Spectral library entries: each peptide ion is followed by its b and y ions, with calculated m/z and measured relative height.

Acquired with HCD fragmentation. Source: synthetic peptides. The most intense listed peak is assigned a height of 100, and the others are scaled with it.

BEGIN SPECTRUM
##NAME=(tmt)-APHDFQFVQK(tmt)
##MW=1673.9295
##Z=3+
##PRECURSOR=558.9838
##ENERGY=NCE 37
325.677, 100.0 [b4++]
504.334, 43.0 [y2+]
463.240, 30.0 [b6++]
268.163, 28.0 [b3++]
603.403, 26.0 [y3+]
376.276, 25.0 [y1+]
399.211, 24.0 [b5++]
650.346, 20.0 [b4+]
750.471, 19.0 [y4+]
301.207, 17.0 [b1+]
398.260, 12.0 [b2+]
535.319, 10.0 [b3+]
797.414, 7.0 [b5+]
536.774, 4.0 [b7++]
302.205, 3.0 [y3++]
878.530, 3.0 [y5+]
925.473, 3.0 [b6+]
1025.598, 1.0 [y6+]
END SPECTRUM

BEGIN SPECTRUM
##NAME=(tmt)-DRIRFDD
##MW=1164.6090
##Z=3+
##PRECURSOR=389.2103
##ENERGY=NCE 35
345.197, 100.0 [b1+]
251.153, 35.4 [b2++]
134.045, 24.0 [y1+]
411.217, 22.8 [y6++]
459.280, 20.3 [b5++]
665.325, 12.7 [y5+]
385.745, 11.4 [b4++]
249.072, 8.9 [y2+]
552.241, 8.9 [y4+]
307.695, 6.3 [b3++]
614.382, 6.3 [b3+]
END SPECTRUM

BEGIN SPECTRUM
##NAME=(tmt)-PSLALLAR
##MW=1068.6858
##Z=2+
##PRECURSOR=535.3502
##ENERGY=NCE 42
175.119, 100.0 [y1+]
598.376, 92.0 [b4+]
711.460, 55.0 [b5+]
527.339, 35.0 [b3+]
414.255, 20.0 [b2+]
824.544, 12.0 [b6+]
246.156, 11.0 [y2+]
543.361, 10.0 [y5+]
359.240, 8.0 [y3+]
743.477, 8.0 [y7+]
472.324, 6.0 [y4+]
656.445, 5.0 [y6+]
327.223, 1.0 [b1+]
END SPECTRUM

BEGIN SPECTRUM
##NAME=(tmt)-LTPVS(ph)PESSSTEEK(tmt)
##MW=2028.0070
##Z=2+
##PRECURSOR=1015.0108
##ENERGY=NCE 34
444.302, 100.0 [b2+]
343.254, 51.0 [b1+]
1222.600, 35.0 [y9+]
376.276, 23.0 [y1+]
505.318, 16.0 [y2+]
996.505, 15.0 [y7+]
640.423, 13.0 [b4+]
822.441, 9.0 [y5+]
909.473, 8.0 [y6+]
634.361, 6.0 [y3+]
735.409, 6.0 [y4+]
1125.547, 3.0 [y8+]
1585.720, 3.0 [y12+]
611.804, 2.0 [y9++]
793.363, 2.0 [y12++]
END SPECTRUM

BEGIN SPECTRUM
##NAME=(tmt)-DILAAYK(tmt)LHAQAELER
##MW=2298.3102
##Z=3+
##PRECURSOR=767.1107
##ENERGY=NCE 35
175.119, 100.0 [y1+]
345.197, 85.0 [b1+]
617.384, 48.0 [b7++]
953.480, 38.0 [y8+]
673.926, 37.0 [b8++]
458.281, 31.0 [b2+]
742.456, 31.0 [b9++]
816.421, 30.0 [y7+]
745.384, 27.0 [y6+]
1063.107, 26.0 [b15++]
571.365, 25.0 [b3+]
713.440, 24.0 [b5+]
921.525, 21.0 [y14++]
1066.564, 21.0 [y9+]
417.246, 20.0 [y3+]
642.402, 20.0 [b4+]
978.067, 19.0 [y15++]
864.983, 14.0 [y13++]
942.043, 14.0 [b13++]
777.974, 13.0 [b10++]
712.415, 12.0 [y10++]
877.522, 12.0 [b12++]
876.503, 11.0 [b6+]
829.465, 7.0 [y12++]
842.003, 7.0 [b11++]
477.244, 6.0 [y8++]
546.288, 5.0 [y4+]
END SPECTRUM

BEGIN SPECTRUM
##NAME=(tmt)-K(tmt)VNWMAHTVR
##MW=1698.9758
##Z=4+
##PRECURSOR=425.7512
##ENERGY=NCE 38
400.773, 100.0 [b3++]
175.119, 38.0 [y1+]
493.813, 34.0 [b4++]
375.235, 29.0 [y3+]
583.331, 24.0 [y5+]
512.294, 22.0 [y4+]
559.333, 17.0 [b5++]
343.752, 13.0 [b2++]
256.651, 10.0 [y4++]
294.218, 8.0 [b1++]
274.187, 7.0 [y2+]
594.852, 6.0 [b6++]
714.372, 5.0 [y6+]
800.539, 4.0 [b3+]
292.169, 2.0 [y5++]
587.428, 2.0 [b1+]
END SPECTRUM

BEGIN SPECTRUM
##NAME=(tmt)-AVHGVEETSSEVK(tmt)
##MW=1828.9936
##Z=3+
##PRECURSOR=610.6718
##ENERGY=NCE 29
297.682, 100.0 [b4++]
376.276, 61.0 [y1+]
411.737, 56.0 [b6++]
269.171, 47.0 [b3++]
475.344, 41.0 [y2+]
476.258, 40.0 [b7++]
778.451, 39.0 [y5+]
691.419, 37.0 [y4+]
347.216, 32.0 [b5++]
400.276, 29.0 [b2+]
594.356, 28.0 [b4+]
537.335, 21.0 [b3+]
879.498, 21.0 [y6+]
604.387, 18.0 [y3+]
693.424, 14.0 [b5+]
526.782, 12.0 [b8++]
301.207, 9.0 [b1+]
822.467, 9.0 [b6+]
1008.541, 8.0 [y7+]
1137.584, 7.0 [y8+]
951.510, 6.0 [b7+]
504.774, 3.0 [y7++]
570.298, 3.0 [b9++]
END SPECTRUM